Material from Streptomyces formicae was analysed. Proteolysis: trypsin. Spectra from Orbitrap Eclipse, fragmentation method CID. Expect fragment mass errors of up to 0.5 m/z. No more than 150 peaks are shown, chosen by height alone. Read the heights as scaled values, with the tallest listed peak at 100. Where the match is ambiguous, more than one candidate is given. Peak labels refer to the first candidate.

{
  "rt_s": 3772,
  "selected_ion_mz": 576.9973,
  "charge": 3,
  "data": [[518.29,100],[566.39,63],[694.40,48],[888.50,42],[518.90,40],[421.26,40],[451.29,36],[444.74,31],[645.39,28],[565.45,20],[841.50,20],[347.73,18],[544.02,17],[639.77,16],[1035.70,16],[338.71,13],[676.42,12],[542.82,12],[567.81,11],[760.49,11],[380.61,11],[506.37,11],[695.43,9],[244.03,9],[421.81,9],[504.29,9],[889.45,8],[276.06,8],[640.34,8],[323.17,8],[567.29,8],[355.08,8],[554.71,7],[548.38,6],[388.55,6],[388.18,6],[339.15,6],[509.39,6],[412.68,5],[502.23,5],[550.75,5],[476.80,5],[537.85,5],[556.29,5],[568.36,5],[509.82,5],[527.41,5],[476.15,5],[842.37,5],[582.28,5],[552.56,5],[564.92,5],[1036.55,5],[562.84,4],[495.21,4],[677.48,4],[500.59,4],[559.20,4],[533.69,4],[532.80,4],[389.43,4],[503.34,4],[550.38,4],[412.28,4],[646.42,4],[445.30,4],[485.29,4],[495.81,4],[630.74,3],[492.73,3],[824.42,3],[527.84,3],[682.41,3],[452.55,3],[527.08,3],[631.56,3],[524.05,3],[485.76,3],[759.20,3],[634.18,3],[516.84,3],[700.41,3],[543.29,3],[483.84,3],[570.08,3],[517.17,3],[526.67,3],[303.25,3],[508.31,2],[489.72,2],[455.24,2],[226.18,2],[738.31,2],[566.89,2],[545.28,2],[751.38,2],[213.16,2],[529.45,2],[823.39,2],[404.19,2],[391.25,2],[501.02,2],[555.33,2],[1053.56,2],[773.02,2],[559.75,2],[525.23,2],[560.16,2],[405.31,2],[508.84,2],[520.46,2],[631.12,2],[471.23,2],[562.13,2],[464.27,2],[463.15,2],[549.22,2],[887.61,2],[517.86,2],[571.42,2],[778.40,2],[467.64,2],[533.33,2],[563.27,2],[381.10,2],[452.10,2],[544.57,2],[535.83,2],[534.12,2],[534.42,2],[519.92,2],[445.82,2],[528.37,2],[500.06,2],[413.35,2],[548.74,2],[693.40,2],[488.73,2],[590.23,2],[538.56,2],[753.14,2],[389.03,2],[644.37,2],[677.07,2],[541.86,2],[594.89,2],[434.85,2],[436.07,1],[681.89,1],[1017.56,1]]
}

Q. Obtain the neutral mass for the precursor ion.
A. Computed: 1727.970 Da. Method: (m/z − 1.00728) × 3.

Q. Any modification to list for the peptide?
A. Yes, list acetylation on the N-terminus, a TMTpro tag on K3 and a TMTpro tag on K9.

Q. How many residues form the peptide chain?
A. It has 9 residues.

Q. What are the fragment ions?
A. b_6++ (518.29), y_2 (566.39), y_3 (694.40), b_5 (888.50), y_4++ (421.26), y_1 (451.29), b_5++ (444.74), b_3 (645.39), y_4 (841.50), y_3++ (347.73), y_8+++ (544.02), b_8++ (639.77), b_6 (1035.70), y_3-H2O (676.42), y_6++ (542.82), b_4 (760.49), b_4++ (380.61), y_7+++ (506.37), y_3 iso1 (695.43), b_5 iso1 (889.45), b_3++ (323.17), y_2-H2O (548.38), y_4 iso1 (842.37), b_6 iso1 (1036.55), b_3 iso1 (646.42), b_2 (213.16), y_1 iso1 (452.10)

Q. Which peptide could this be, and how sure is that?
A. (ac)-GIK(tmtpro)DQFQDK(tmtpro) [very high]

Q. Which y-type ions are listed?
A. y1, y2, y3, y4, y6, y7 and y8.

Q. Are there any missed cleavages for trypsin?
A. 1 missed, following K3.

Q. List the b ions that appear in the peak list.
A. b2, b3, b4, b5, b6 and b8.

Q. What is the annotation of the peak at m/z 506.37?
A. The peak at m/z 506.37 is assigned to y_7+++, which represents the last 7 residues (KDQFQDK), charge 3+.